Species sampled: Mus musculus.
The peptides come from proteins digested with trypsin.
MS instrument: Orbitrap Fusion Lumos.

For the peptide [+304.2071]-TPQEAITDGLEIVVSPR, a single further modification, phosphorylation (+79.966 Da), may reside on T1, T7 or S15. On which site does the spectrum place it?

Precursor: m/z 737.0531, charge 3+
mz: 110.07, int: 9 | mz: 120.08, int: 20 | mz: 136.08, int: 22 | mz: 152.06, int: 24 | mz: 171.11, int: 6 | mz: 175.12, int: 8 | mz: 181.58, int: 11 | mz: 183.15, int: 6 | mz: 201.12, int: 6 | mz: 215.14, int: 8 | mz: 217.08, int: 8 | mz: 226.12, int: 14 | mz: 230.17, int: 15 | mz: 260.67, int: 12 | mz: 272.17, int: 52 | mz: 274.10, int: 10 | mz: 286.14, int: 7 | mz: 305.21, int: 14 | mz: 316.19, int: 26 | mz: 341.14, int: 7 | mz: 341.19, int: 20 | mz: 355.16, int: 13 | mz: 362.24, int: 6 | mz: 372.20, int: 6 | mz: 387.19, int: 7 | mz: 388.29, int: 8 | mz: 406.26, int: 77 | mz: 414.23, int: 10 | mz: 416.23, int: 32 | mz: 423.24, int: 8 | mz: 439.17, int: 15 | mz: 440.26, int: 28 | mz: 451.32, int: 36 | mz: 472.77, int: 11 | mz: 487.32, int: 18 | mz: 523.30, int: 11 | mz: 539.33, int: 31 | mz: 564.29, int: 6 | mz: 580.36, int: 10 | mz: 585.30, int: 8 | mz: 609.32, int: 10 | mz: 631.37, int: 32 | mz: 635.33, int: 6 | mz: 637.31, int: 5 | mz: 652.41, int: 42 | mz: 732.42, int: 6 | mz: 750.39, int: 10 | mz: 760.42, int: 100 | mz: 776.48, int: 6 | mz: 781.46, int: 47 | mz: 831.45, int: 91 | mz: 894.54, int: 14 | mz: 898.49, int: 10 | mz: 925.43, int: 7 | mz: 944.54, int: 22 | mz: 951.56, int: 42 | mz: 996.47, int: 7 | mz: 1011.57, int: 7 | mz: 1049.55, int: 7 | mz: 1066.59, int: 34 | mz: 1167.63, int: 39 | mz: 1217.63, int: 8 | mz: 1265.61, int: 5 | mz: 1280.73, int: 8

Result: site S15, [+304.2071]-TPQEAITDGLEIVVS[+79.9663]PR. y3 at 439.17, y6 at 750.39 and b9 at 1217.63 will fit S15 but will not fit T7. Putting the modification on S15 matches b1 at 406.26, b4 at 760.42 and b5 at 831.45; putting it on T1 does not.

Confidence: very high, 99%
Ions assigned: 760.42 b4, 831.45 b5, 406.26 b1, 272.17 y2, 781.46 y7-H3PO4, 951.56 y9-H3PO4, 652.41 y6-H3PO4, 1167.63 y11-H3PO4, 1066.59 y10-H3PO4, 631.37 b3, 539.33 y5-H3PO4, 440.26 y4-H3PO4, 944.54 b6, 341.19 y3-H3PO4, 439.17 y3, 305.21 whole tag, 226.12 int(PQ), 894.54 y8-H3PO4, 355.16 int(PQE), 750.39 y6, 274.10 int(TDG), 217.08 int(TD), 1217.63 b9, 1280.73 y12-H3PO4, 175.12 y1, 215.14 int(IT), 286.14 int(DGL), 387.19 int(ITDG), 732.42 a4, 171.11 int(GL), 1265.61 y11, 637.31 y5